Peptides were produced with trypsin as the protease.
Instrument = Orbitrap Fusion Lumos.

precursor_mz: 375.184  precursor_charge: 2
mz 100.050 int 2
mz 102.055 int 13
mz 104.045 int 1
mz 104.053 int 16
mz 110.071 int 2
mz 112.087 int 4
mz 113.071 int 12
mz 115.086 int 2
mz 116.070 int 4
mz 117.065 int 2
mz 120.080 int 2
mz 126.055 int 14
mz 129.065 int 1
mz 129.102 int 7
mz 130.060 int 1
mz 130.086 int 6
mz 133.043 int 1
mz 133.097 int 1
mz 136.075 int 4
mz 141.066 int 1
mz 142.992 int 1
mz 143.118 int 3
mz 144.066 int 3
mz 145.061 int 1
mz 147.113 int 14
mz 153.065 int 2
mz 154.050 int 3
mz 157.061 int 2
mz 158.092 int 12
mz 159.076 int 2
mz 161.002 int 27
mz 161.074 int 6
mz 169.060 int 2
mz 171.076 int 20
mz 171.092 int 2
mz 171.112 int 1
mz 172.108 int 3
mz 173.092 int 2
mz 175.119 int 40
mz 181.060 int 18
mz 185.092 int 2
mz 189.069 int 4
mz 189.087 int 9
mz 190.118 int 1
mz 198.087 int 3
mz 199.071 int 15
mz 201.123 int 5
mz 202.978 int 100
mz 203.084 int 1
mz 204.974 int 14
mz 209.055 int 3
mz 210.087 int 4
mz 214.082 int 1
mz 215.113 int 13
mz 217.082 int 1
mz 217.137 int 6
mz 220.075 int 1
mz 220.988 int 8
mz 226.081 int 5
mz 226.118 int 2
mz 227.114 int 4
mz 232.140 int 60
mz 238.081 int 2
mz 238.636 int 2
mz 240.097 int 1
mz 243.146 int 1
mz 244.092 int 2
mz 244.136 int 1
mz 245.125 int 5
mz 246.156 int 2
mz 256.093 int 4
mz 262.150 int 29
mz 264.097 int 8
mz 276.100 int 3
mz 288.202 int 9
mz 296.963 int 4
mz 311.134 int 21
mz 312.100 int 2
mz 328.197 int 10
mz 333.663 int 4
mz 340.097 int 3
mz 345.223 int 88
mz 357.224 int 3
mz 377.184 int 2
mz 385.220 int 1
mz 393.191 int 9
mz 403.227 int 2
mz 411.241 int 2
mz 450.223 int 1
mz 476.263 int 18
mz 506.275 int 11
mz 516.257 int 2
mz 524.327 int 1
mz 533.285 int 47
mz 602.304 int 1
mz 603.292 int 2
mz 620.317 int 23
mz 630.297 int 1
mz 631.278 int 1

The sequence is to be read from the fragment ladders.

At charge 2+, a precursor m/z of 375.184 gives a neutral mass of 748.353 Da.

y-ion series, C-terminus onward, starting at 19.018 (water plus a proton):
y1 175.119: +156.101 = R
y2 232.140: +57.021 = G
y3 345.223: +113.083 = L/I
y4 476.263: +131.040 = M
y5 533.285: +57.022 = G
y6 620.317: +87.032 = S
Last y ion to whole peptide (MH+): 129.04 = E

ESGMLGR is the matched peptide, and its calculated mass is 748.354 Da. Note that the steps do not separate L from I.

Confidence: secure, 99%
Peak labels: 102.055 [a1], 104.053 [Imm-M], 112.087 [Imm-R-NH3], 117.065 [SG-CO internal], 143.118 [LG-CO internal], 145.061 [SG internal], 158.092 [y1-NH3], 161.074 [GM-CO internal], 171.112 [LG internal], 175.119 [y1], 189.069 [GM internal], 189.087 [a2], 199.071 [b2-H2O], 215.113 [y2-NH3], 217.082 [b2], 232.140 [y2], 238.636 [y4(2+)], 256.093 [b3-H2O], 276.100 [SGM internal], 328.197 [y3-NH3], 345.223 [y3], 476.263 [y4], 516.257 [y5-NH3], 533.285 [y5], 602.304 [y6-H2O], 603.292 [y6-NH3], 620.317 [y6]